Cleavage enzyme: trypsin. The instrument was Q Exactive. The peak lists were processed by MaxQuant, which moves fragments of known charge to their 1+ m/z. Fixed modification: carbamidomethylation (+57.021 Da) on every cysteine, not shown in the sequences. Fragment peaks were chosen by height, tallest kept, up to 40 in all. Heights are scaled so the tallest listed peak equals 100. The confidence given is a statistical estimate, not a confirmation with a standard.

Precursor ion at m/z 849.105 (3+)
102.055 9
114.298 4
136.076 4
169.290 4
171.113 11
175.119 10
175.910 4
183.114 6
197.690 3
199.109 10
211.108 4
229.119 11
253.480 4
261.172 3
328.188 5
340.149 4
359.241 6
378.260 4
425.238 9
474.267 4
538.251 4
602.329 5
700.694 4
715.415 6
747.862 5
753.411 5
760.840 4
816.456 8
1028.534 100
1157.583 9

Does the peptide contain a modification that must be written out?
Yes, the following: cyclisation to pyroglutamate on the N-terminus.

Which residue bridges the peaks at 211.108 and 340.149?
The residue matching the gap of 129.041 is glutamate (E), residue mass 129.043.

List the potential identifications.
1. [Gln->pyro-Glu]-QVEPTPVVEVIDVEPDTLQDAIR	firm, 99%

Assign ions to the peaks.
1028.534 (y9), 229.119 (int(VE)), 171.113 (int(PT-CO)), 175.119 (y1), 199.109 (int(PT)), 1157.583 (y10), 425.238 (int(PVVE)), 102.055 (immonium E), 816.456 (y7), 715.415 (y6), 359.241 (y3), 183.114 (a2), 328.188 (int(VVE)), 602.329 (y5), 538.251 (b5), 211.108 (b2), 474.267 (y4), 340.149 (b3)

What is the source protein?
40S ribosomal protein S12 (Tb10.6k15.2050, Q38AC1), residues 10 to 32.